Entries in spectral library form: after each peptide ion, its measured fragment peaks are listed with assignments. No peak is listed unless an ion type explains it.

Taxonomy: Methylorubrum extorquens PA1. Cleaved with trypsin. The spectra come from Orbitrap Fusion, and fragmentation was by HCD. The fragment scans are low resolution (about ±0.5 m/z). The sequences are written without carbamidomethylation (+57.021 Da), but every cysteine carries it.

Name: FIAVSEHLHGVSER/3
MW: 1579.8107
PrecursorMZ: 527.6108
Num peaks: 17
120.2 29 imm F
175.2 4 y1
233.2 50 a2
261.2 12 b2
332.1 4 b3
467.7 14 y8++
532.4 4 y9++
547.3 16 y5
575.9 44 y10++
625.5 21 y11++
660.9 100 y12++
684.4 26 y6
685.5 7 y6 isotope
797.4 9 y7
798.4 6 y7 isotope
934.5 4 y8
1150.5 4 y10
P(correct): 99%

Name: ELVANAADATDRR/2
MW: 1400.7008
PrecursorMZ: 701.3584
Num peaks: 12
175.1 13 y1
215.2 8 a2
243.1 11 b2
331.2 47 y2
530.9 10 y10++
580.4 14 y11++ or b6-H2O
600.4 9 y5-H2O
618.4 26 y5
636.9 16 y12++
692.6 100 precursor-H2O++
784.4 7 b8
1043.5 9 y10-NH3 or a11
P(correct): 99%

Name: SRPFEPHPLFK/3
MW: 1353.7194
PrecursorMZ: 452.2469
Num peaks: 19
110.2 15 imm H
120.2 32 imm F
129.2 44 y1-H2O
147.2 36 y1
252.8 18 y4++
294.3 39 y2
321.2 10 y5++
369.8 35 y6++
426.4 50 b7++
488.3 26 b4
489.4 9 b4 isotope
504.4 82 y4
505.4 19 y4 isotope
531.6 20 b9++
617.3 100 b5
618.3 32 b5 isotope
714.4 33 b6
851.5 30 b7
852.4 9 b7 isotope
P(correct): 99%

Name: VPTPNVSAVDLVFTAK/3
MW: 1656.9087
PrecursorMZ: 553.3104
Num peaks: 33
120.2 12 imm F
129.2 8 y1-H2O
147.2 13 y1
169.2 9 a2
200.2 8 y2-H2O
218.2 24 y2
302.2 7 y3-NH3
304.8 7 b6++
319.2 26 y3
448.3 11 y4-H2O
466.2 49 y4
467.3 10 y4 isotope
491.1 7 b10++
509.3 48 b5
548.4 7 y5-NH3
565.4 85 y5
591.3 6 b6-NH3
608.4 16 b6
677.4 25 b7-H2O
678.5 50 y6
679.5 15 y6 isotope
695.4 13 b7
738.5 8 a8
766.5 71 b8
767.4 23 b8 isotope
775.6 7 y7-H2O
793.6 100 y7
794.6 24 y7 isotope
892.6 17 y8
963.6 14 y9
980.5 43 b10
981.6 17 b10 isotope
1093.7 8 b11
P(correct): 98%